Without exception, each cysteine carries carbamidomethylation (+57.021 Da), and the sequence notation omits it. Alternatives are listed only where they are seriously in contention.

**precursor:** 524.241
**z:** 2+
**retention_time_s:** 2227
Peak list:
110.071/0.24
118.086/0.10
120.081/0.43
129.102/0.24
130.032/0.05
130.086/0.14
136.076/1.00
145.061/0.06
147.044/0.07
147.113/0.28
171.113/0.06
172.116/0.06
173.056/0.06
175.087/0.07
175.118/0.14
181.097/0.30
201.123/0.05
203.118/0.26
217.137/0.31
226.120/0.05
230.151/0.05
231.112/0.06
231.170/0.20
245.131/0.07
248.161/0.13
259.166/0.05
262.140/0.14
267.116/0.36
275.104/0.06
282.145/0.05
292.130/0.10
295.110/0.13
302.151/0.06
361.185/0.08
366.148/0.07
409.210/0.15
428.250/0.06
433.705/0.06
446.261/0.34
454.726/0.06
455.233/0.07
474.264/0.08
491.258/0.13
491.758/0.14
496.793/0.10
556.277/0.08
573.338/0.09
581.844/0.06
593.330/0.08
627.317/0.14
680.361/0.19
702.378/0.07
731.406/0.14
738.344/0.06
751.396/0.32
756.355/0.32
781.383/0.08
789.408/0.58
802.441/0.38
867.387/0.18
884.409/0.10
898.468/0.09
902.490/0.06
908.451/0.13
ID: YQEAFFDK (confidence 0.99)
PTMs: none; Molecular formula: C50H66N10O15; Monoisotopic mass: 1046.4709 Da; Bond coverage: 7 of 7; Precursor neutral mass: 1046.467 Da
Annotation:
147.113: y1 +K
262.140: y2 +D
409.210: y3 +F
556.277: y4 +F
627.317: y5 +A
756.355: y6 +E
884.409: y7 +Q
292.130: b2 +YQ
129.102: y1-H2O
130.086: y1-NH3
738.344: y6-H2O
867.387: y7-NH3
433.705: y7-H2O++
275.104: b2-NH3
120.081: imm. F
136.076: imm. Y
Probable second peptide in the scan: M[Oxidation]FASFPTTK/2 at m/z 523.25, with y2 248.161, b2 295.110, b3 366.148, y4 446.261, y5 593.330, y6 680.361, y7 751.396, y8 898.468

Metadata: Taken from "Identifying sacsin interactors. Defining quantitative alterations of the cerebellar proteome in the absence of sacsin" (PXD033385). The study's record names Homo sapiens and Mus musculus. Conditions of this sample: strain: C57BL/6; material: cerebellum; genotype: Sacs knockout; extract: whole tissue lysate (8 M urea); method: Orbitrap Exploris 480. enzyme=trypsin. Spectra were acquired by HCD fragmentation.